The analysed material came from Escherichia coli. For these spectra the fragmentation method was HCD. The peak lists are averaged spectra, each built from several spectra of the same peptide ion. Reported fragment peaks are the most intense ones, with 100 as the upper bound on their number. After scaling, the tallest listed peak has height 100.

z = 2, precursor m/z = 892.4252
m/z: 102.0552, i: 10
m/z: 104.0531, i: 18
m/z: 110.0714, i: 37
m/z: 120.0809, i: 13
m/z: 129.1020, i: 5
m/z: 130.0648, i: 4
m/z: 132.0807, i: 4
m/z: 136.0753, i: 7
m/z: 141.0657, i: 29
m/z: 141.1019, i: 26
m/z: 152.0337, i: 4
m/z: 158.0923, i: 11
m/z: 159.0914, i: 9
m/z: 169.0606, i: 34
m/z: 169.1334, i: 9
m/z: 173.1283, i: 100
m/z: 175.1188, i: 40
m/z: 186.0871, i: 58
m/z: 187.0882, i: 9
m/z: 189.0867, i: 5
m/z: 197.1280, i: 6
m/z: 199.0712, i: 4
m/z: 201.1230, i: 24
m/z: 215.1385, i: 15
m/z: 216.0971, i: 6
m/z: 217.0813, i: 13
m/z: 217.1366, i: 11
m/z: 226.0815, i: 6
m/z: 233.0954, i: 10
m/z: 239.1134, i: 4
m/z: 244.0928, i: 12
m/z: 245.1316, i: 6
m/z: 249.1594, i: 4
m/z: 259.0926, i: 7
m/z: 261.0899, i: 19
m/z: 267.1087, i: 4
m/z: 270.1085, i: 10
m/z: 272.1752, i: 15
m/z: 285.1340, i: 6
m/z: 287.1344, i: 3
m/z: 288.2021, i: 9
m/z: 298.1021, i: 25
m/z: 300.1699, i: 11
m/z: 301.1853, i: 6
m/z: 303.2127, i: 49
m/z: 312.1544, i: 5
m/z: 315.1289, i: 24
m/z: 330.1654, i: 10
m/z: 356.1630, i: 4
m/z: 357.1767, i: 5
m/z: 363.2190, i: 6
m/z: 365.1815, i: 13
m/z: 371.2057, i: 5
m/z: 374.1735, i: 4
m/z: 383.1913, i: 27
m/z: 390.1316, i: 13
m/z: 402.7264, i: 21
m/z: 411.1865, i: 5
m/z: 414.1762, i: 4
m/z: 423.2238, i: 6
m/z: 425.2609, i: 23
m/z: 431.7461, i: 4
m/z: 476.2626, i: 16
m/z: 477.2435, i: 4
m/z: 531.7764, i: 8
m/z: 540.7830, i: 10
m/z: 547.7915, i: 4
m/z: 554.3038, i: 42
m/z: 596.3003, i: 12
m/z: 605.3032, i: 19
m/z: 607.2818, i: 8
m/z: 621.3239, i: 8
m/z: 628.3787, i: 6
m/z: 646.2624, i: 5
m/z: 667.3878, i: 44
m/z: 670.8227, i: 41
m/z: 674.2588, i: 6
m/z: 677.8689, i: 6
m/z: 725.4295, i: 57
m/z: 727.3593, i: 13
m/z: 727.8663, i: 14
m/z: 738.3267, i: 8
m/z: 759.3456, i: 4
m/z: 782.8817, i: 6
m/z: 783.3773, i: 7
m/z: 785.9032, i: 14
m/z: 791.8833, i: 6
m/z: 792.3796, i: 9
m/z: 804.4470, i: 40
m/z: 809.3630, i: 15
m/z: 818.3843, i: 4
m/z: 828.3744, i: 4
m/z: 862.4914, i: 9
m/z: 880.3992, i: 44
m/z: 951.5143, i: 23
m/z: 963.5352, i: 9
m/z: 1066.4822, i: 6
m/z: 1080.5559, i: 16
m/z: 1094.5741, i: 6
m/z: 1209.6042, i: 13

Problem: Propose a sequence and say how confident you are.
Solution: ANELM[Oxidation]EEFHIEHLR
Reliability: 99%

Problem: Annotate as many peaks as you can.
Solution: 102.0552 [imm(E)], 104.0531 [imm(M)], 110.0714 [imm(H)], 120.0809 [imm(F)], 158.0923 [a(2)], 169.0606 [b(2)-NH3], 175.1188 [y(1)], 186.0871 [b(2)], 187.0882 [b(2) M+1], 287.1344 [a(3)], 288.2021 [y(2)], 298.1021 [b(3)-NH3], 315.1289 [b(3)], 357.1767 [int NEL], 411.1865 [b(4)-NH3], 414.1762 [int EFH], 425.2609 [y(3)], 476.2626 [y(7)++], 531.7764 [y(8)-H2O++], 540.7830 [y(8)++], 554.3038 [y(4)], 596.3003 [y(9)-H2O++], 605.3032 [y(9)++], 667.3878 [y(5)], 804.4470 [y(6)], 951.5143 [y(7)], 1080.5559 [y(8)], 1209.6042 [y(9)]

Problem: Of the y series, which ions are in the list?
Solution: y1, y2, y3, y4, y5, y6, y7, y8 and y9.

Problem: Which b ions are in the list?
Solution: b2 and b3.

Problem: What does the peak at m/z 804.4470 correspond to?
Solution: The signal at m/z 804.4470 corresponds to y(6), namely the last 6 residues (HIEHLR), charge 1+.